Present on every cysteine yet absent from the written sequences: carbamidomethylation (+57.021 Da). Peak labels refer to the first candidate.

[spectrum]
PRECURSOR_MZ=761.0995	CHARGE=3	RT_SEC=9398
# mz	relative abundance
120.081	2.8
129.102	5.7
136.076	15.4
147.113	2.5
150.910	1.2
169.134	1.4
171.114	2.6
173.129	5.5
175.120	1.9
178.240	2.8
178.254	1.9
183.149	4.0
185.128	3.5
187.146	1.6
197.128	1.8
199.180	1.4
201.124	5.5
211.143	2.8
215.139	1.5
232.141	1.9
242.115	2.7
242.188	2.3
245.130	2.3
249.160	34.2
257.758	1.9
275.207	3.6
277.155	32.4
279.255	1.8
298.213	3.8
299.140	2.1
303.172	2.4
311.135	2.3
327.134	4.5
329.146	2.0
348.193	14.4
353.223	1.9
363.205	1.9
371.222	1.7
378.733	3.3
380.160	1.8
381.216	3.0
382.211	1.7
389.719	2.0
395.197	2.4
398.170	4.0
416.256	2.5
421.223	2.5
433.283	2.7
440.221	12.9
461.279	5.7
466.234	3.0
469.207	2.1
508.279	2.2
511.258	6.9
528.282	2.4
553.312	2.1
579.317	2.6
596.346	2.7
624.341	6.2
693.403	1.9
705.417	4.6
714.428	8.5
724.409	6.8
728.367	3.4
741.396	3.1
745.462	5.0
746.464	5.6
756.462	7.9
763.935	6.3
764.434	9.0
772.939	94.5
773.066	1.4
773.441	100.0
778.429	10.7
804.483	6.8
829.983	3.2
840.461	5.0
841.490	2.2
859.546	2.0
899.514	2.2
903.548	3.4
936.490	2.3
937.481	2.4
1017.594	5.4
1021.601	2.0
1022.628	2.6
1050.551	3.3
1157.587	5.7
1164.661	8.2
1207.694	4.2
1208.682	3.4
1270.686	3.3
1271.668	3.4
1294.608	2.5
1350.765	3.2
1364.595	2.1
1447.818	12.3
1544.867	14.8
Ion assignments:
y1 147.113
y2 275.207
y6 705.417
y7 804.483
y8 903.548
y9 1017.594
y10 1164.661
y12 1350.765
y13 1447.818
y13²⁺ 724.409
y14 1544.867
y14²⁺ 772.939
b2 277.155
b3 440.221
b5 624.341
y1-H2O 129.102
y14-H2O²⁺ 763.935
y14-NH3²⁺ 764.434
a2 249.160
a5 596.346
internal-LP-CO 183.149
internal-LA 185.128
internal-LP 211.143
internal-LK 242.188
internal-LAL 298.213
internal-YY-CO 299.140
internal-YY 327.134
internal-YLA 348.193
internal-PPSV 381.216
internal-YLAL 461.279
internal-YYLA 511.258
internal-PPSVF 528.282
F immonium 120.081
Y immonium 136.076
y14²⁺ iso1 773.441
Candidate: LYYLALPPSVFNVVSTELKK [very high]
Calculated monoisotopic mass: 2280.2770 Da | Intensity explained: 71% | Bond coverage: 13 of 19 | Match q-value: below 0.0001 | Source protein: Glucose-6-phosphate 1-dehydrogenase (gspd-1, Q27464) | Species: Caenorhabditis elegans | Order not fixed by the main ion series: L1-Y2, L4-A5, S9-V10, S15-L18

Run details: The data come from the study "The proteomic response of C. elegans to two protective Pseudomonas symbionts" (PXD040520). Sampled organism(s): Caenorhabditis elegans. Recorded for this sample: material: whole body; genotype: wild type; treatment: Pseudomonas lurida MYb11; time: 12 h post L4 (young adult); medium: peptone-free medium plates. Proteins were subjected to digestion with trypsin. MS/MS on Orbitrap Fusion Lumos, fragmentation by HCD.